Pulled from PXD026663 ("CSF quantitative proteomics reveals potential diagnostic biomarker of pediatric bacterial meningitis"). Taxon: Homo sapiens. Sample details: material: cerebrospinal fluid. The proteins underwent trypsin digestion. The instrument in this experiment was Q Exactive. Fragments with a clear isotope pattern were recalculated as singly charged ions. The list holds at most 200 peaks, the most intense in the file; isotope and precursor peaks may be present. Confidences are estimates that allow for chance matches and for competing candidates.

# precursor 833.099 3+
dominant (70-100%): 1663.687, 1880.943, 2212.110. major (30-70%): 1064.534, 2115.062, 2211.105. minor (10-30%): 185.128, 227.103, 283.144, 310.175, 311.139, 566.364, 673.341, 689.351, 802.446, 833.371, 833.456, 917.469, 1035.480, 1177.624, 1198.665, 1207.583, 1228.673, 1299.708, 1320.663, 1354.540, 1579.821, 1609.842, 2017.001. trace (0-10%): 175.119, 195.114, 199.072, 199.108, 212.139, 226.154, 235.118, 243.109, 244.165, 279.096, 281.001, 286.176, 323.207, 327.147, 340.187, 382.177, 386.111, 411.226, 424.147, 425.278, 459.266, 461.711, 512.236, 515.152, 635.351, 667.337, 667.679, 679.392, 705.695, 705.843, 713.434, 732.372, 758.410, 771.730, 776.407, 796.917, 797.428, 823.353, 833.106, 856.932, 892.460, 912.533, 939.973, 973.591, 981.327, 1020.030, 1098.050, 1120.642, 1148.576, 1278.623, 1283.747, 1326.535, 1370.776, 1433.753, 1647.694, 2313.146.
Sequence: no reliable match